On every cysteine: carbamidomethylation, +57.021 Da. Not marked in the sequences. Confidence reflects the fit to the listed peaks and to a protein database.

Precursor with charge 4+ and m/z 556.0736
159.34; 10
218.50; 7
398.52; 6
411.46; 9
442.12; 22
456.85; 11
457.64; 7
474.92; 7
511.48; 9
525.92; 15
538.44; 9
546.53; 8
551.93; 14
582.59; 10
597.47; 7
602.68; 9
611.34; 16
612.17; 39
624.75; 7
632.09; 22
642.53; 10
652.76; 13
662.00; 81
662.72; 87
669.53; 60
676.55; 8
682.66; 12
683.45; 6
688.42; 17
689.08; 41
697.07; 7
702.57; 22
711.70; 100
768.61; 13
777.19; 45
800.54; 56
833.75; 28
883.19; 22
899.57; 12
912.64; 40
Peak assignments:
702.57 → y7
912.64 → y9 +PI
456.85 → y9 2+
611.34 → y12 2+ +GDH
662.00 → y13 2+ +T
711.70 → y14 2+ +V
474.92 → y14 3+
777.19 → y15 2+ +M
833.75 → y16 2+ +I
883.19 → y17 2+ +V
632.09 → y18 3+ +K
688.42 → y20 3+ +GI
669.53 → b7
800.54 → b8 +M
899.57 → b9 +V
538.44 → b6-H2O
551.93 → precursor-H2O 4+
Best match: SAGIKVIMVTGDHPITAKAIAK (0.99)
Molecular formula: C99H173N27O28S | Error: -0.5 ppm | Bond coverage: 10 of 21 | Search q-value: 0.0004 | Neutral mass: 2220.265 Da

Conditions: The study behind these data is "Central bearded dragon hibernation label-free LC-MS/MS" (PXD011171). The sample was taken from Pogona vitticeps. Protease: trypsin. The mass spectrometer used for acquisition was Orbitrap Fusion Lumos. Expect fragment mass errors of up to 0.5 m/z.